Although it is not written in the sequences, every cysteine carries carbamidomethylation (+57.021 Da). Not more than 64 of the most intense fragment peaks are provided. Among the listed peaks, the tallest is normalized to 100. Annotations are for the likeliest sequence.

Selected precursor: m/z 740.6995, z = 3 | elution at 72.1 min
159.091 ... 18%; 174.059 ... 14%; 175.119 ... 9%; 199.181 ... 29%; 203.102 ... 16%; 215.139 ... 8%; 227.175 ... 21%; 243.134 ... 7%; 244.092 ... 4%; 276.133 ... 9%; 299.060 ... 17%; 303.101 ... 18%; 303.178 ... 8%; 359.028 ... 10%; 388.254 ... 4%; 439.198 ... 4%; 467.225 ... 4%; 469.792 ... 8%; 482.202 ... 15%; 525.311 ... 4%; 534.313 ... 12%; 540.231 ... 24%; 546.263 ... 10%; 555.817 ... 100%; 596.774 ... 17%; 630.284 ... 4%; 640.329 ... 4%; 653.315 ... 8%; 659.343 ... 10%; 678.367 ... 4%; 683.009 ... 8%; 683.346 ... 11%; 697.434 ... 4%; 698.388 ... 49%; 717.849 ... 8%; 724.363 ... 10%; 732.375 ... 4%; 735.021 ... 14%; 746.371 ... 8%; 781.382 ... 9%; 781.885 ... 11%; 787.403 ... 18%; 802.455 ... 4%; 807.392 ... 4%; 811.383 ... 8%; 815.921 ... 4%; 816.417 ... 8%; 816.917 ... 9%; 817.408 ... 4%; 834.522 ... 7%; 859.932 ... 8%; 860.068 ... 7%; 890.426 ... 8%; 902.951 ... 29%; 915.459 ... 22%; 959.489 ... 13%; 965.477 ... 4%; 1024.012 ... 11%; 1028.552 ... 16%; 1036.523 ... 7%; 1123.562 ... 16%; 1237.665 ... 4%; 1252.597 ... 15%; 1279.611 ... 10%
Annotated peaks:
174.059,b1
175.119,y1
303.101,b2
303.178,y2
540.231,b9^2
546.263,y4
596.774,b10^2
653.315,b11^2
659.343,y5
735.021,parent-17^3
781.382,b13^2
781.885,b13^2+i
787.403,y6
815.921,y13^2
816.417,y13^2+i
816.917,y13^2+2i
902.951,y15^2
915.459,y7
959.489,y16^2
1024.012,y17^2
1028.552,y8
Call: (+42.01)-MEISSHQSHLLQQLNEQR [near certain, 99%]
Modifications: acetylation on the N-terminus
Chemical formula: C92H150N30O32S
Calculated mass: 2219.0753 Da
Error: +0.6 ppm
Cleavages seen: 12 of 17
Protein match: Zinc finger and BTB domain-containing protein 8A (ZBTB8A, Q96BR9)
Residues: 1-18
Taxon: Homo sapiens
Observed mass: 2219.077 Da

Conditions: Organism(s): Homo sapiens. The sample: strain: U2OS; treatment: hydroxyurea; time: 24 h; extract: His10-SUMO-2 conjugate purification (denaturing). Proteolysis was carried out with trypsin. The fragments were produced by HCD.